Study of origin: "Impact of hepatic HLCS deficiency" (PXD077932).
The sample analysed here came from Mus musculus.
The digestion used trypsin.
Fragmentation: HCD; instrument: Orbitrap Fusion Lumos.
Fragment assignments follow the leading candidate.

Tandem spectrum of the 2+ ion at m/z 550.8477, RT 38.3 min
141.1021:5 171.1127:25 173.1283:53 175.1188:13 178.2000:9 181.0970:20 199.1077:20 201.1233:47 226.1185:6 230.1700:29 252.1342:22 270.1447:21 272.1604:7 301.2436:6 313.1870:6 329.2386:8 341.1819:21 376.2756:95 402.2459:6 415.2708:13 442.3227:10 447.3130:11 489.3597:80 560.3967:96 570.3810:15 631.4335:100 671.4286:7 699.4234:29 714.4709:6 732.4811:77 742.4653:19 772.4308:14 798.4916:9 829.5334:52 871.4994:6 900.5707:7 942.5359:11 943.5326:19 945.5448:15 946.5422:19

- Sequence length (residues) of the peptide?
  It contains 9 residues.

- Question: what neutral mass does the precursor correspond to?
  That works out to 1099.681 Da: (m/z − 1.00728) × 2.

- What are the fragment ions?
  376.2756 (y1 +K(tmt)) | 489.3597 (y2 +I) | 560.3967 (y3 +A) | 631.4335 (y4 +A) | 732.4811 (y5 +T) | 829.5334 (y6 +P) | 415.2708 (y6(2+)) | 900.5707 (y7 +A) | 201.1233 (b2 +SL) | 272.1604 (b3 +A) | 714.4709 (y5-H2O) | 173.1283 (a2) | 171.1127 (internal PT-CO) | 181.0970 (internal PT-H2O) | 199.1077 (internal PT) | 252.1342 (internal APT-H2O) | 270.1447 (internal APT) | 341.1819 (internal APTA) | 230.1700 (intact tag)

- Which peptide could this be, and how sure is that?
  #1 SLAPTAAIK(tmt)	near certain, 99%

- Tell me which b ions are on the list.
  b2 and b3.

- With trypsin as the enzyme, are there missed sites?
  None.